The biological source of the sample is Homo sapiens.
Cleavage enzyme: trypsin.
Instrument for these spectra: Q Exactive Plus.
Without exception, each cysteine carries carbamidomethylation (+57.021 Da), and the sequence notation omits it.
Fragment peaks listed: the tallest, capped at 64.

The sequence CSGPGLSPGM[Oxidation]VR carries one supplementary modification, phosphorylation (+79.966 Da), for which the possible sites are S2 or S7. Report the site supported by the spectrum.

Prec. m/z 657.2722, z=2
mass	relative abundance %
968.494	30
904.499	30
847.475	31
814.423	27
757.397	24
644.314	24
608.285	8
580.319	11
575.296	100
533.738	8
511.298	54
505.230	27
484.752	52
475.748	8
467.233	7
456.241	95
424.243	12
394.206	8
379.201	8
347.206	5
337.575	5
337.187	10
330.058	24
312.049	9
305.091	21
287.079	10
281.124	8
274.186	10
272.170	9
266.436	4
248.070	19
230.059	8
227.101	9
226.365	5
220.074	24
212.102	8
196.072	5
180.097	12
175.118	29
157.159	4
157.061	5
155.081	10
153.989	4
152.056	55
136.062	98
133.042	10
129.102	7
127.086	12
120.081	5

With the modification at S7, the peptide reads CSGPGLS[Phospho]PGM[Oxidation]VR. S7 fits b2 at 248.070, b3 at 305.091 and y9^2 at 505.230; the alternative, S2, fails to.

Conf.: 0.99
What each peak is: 127.09 [internal GP-CO], 133.04 [a1], 155.08 [internal GP], 175.12 [y1], 212.10 [internal GPG], 220.07 [a2], 230.06 [b2-H2O], 248.07 [b2], 274.19 [y2], 287.08 [b3-H2O], 305.09 [b3], 379.20 [y7-H3PO4^2], 456.24 [y9-H3PO4^2], 484.75 [y10-H3PO4^2], 505.23 [y9^2], 511.30 [y5-CH4SO], 533.74 [y10^2], 575.30 [y5], 608.29 [precursor-H3PO4^2], 644.31 [y6-H3PO4], 757.40 [y7-H3PO4], 814.42 [y8-H3PO4], 968.49 [y10-H3PO4]